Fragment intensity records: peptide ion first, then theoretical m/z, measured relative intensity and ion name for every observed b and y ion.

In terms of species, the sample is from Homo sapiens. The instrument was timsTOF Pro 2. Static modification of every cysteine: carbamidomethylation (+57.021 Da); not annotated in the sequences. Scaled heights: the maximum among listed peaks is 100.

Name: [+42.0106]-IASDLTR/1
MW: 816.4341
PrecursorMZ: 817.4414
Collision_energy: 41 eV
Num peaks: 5
276.167 100 y2
314.171 39 b3
389.251 69 y3
429.198 39 b4
643.330 39 b6

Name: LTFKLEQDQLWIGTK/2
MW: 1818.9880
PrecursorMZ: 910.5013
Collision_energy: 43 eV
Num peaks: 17
305.182 35 y3
418.266 88 y4
490.302 46 b4
603.386 62 b5
604.345 100 y5
717.429 71 y6
732.429 68 b6
845.488 63 y7
960.515 18 y8
975.515 60 b8
1088.573 15 y9
1216.657 32 b10
1217.616 78 y10
1330.700 60 y11
1402.737 78 b11
1458.795 18 y12
1515.821 53 b12

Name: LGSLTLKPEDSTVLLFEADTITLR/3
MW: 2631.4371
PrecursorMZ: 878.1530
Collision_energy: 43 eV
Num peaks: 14
389.251 90 y3
472.277 69 b5
527.793 76 b10++
585.361 39 b6
718.409 75 y6
789.446 33 y7
918.489 33 y8
1065.557 28 y9
1141.610 100 b11
1178.642 54 y10
1242.658 17 b12
1291.726 43 y11
1341.726 36 b13
1454.810 15 b14

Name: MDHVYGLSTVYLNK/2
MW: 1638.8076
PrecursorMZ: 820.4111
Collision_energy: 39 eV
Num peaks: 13
374.240 67 y3
384.134 100 b3
483.202 85 b4
537.303 30 y4
646.265 24 b5
703.287 41 b6
737.419 25 y6
824.451 12 y7
937.535 47 y8
994.557 67 y9
1103.519 44 b10
1157.620 14 y10
1266.582 50 b11

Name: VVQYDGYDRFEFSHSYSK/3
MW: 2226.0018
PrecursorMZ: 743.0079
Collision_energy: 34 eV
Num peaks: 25
234.145 6 y2
327.203 26 b3
354.669 27 y6++
397.208 33 y3
428.203 12 y7++
484.240 58 y4
490.266 7 b4
621.299 7 y5
622.291 12 b10++
644.309 26 y10++
686.812 8 b11++
701.823 6 y11++
708.331 23 y6
811.865 7 y13++
825.378 6 b7
869.379 55 y14++
950.910 90 y15++
997.439 18 b16++
1014.940 100 y16++
1064.474 24 y17++
1096.506 12 b9
1131.510 12 y9
1243.574 6 b10
1287.612 13 y10
1519.685 20 b12

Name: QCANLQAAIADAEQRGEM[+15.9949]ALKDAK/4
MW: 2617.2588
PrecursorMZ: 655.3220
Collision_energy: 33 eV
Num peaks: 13
289.096 75 b2
333.177 38 y3
461.272 24 y4
474.177 100 b4
587.261 53 b5
696.351 26 y12++
731.870 57 y13++
786.356 47 b7
824.902 85 y15++
881.444 47 y16++
916.962 35 y17++
952.481 27 y18++
978.492 83 y9

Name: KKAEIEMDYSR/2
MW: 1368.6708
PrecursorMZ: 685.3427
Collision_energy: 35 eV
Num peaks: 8
425.214 40 y3
570.361 58 b5
671.282 100 y5
800.324 18 y6
913.408 100 y7
1042.451 42 y8
1108.534 77 b9
1113.488 46 y9

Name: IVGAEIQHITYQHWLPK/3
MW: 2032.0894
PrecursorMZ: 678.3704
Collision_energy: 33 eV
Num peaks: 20
147.113 77 y1
244.166 84 y2
357.250 32 y3
486.259 38 y7++
543.329 59 y4
593.324 9 y9++
613.332 22 b11++
661.854 59 y10++
680.388 25 y5
725.883 33 y11++
808.446 45 y6
838.931 100 b14++
846.946 23 y13++
882.465 19 y14++
895.473 9 b15++
910.976 50 y15++
960.510 78 y16++
1072.557 41 y8
1185.641 9 y9
1353.716 24 b12

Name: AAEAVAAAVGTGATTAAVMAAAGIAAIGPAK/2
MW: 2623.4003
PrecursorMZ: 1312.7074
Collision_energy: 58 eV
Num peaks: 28
272.124 10 b3
315.203 30 y3
343.161 25 b4
372.224 47 y4
442.230 70 b5
485.308 38 y5
513.267 71 b6
556.345 38 y6
584.304 100 b7
627.382 22 y7
655.341 60 b8
754.409 40 b9
797.488 28 y9
811.431 10 b10
868.525 10 y10
912.479 92 b11
939.562 31 y11
969.500 10 b12
1040.537 70 b13
1141.640 10 y13
1240.708 10 y14
1311.745 25 y15
1313.670 37 b16
1382.782 39 y16
1384.707 22 b17
1483.775 22 b18
1483.830 10 y17
1584.878 51 y18